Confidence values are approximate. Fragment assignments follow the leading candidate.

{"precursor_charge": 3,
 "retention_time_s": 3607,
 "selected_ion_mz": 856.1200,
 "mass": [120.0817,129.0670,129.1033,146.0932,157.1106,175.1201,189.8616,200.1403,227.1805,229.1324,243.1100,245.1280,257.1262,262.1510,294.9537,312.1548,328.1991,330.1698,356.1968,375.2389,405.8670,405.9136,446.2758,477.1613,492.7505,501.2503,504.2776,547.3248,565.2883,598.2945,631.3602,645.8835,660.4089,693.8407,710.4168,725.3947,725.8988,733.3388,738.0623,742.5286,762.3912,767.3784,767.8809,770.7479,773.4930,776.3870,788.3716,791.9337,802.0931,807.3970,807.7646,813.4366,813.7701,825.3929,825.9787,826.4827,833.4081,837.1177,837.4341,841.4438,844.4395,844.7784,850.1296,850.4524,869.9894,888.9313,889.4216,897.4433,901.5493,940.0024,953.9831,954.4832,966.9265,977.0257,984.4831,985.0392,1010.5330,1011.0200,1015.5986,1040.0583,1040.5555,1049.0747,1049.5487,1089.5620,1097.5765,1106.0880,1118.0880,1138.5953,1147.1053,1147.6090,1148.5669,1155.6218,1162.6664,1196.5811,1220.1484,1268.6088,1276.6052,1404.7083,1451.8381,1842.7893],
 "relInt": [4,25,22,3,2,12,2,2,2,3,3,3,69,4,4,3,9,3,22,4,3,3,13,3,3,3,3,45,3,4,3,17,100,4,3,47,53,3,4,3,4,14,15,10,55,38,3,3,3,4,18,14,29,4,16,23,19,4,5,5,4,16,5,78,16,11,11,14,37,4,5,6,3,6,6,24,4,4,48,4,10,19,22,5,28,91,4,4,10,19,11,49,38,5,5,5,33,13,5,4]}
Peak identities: y1 +R 175.12 | y2 +S 262.15 | y3 +L 375.24 | y4 +A 446.28 | y5 +T 547.32 | y6 +L 660.41 | y7 +I 773.49 | y8 +Q 901.55 | y9 +N 1015.60 | y10 +F 1162.67 | y11^2 +K 645.88 | y13^2 +YE 791.93 | y14^2 +R 869.99 | y16^2 +TE 985.04 | y17^2 +Q 1049.07 | y18^2 +N 1106.09 | y19^2 +V 1155.62 | y19^3 770.75 | y20^3 +Q 813.44 | y21^3 +A 837.12 | b2 +GA 129.07 | b3 +Q 257.13 | b4 +V 356.20 | b6 +NQ 598.29 | b9 +TER 984.48 | b9^2 492.75 | b11 +YE 1276.61 | b12 +K 1404.71 | b13^2 +F 776.39 | b14^2 +N 833.41 | b15^2 +Q 897.44 | b16^2 +I 953.98 | b17^2 +L 1010.53 | y1-H2O 157.11 | y2-NH3 245.13 | y17-H2O^2 1040.06 | y17-NH3^2 1040.56 | y18-NH3^2 1097.58 | y19-NH3^2 1147.11 | b12-H2O^2 693.84 | b13-H2O^2 767.38 | b13-NH3^2 767.88 | b15-NH3^2 888.93 | a3 229.13 | a4 328.20 | p-H2O^3 850.13 | p-NH3^3 850.45 | internal-NQ 243.11 | imm. F 120.08 | y20^3 iso1 813.77 | b16^2 iso1 954.48 | y19-NH3^2 iso1 1147.61
Best hit: GAQVNQTERYEKFNQILTALSR - high
Mods: none
Chemical formula: C111H180N34O36
Calculated monoisotopic mass: 2565.3299 Da
Mass error: +3.2 ppm
Explained intensity: 74%
Backbone bonds with an ion: 19 of 21
From protein: Breast cancer anti-estrogen resistance protein 3 (BCAR3, O75815)
Species: Homo sapiens
Measured neutral mass: 2565.338 Da

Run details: This sample is of Homo sapiens origin. The proteins underwent trypsin digestion. Frag. method: HCD.